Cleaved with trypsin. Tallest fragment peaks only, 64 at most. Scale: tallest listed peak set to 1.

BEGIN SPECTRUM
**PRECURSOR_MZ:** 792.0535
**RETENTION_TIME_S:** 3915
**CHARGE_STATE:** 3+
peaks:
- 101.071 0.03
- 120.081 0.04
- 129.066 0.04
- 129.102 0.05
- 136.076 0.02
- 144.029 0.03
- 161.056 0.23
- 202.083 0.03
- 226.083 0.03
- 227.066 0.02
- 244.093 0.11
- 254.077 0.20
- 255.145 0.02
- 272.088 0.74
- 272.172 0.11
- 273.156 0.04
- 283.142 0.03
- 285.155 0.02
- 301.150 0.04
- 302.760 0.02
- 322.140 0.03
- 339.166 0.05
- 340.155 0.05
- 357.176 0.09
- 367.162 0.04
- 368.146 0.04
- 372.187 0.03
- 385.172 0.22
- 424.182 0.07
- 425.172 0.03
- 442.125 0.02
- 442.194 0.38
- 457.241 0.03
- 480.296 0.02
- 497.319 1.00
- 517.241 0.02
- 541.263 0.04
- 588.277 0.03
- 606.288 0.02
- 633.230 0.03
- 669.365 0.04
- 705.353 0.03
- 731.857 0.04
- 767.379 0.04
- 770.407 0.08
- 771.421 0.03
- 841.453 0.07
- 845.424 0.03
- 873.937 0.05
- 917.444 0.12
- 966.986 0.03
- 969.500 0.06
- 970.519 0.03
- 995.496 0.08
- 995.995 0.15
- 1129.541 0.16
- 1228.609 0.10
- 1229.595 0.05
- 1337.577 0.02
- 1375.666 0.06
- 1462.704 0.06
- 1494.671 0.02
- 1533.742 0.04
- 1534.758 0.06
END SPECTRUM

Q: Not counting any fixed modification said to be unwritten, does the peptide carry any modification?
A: Yes - formylation on the N-terminus and carbamidomethylation on C14.

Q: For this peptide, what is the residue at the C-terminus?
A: Residue: arginine (R).

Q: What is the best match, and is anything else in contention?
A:
* [+27.9949]-DQIGVSGGVASFVC[+57.0215]QATGDPKPR, probability 85%
* something unlisted, probability 15%

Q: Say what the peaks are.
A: 101.07: imm. Q; 120.08: imm. F; 144.03: b1; 202.08: internal SGG; 244.09: a2; 254.08: b2-H2O; 255.15: y2-NH3; 272.09: b2; 272.17: y2; 283.14: internal QAT-H2O; 285.16: internal GGVA; 301.15: internal QAT; 357.18: a3; 367.16: b3-H2O; 368.15: b3-NH3; 385.17: b3; 424.18: b4-H2O; 425.17: b4-NH3; 442.19: b4; 480.30: y4-NH3; 497.32: y4; 541.26: b5; 606.29: y11-NH3++; 669.37: y6; 731.86: y13++; 767.38: y14++; 770.41: y7; 841.45: y8; 845.42: y16++; 873.94: y17++; 917.44: y18++; 966.99: y19++; 969.50: y9; 995.50: y20++; 996.00: y20++ isotope; 1129.54: y10; 1228.61: y11; 1375.67: y12; 1462.70: y13; 1533.74: y14; 1534.76: y14 isotope

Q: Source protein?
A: Receptor-type tyrosine-protein phosphatase S (Ptprs, B0V2N1, Mus musculus), residues 41 to 63 (other genes whose proteins hold it: 4).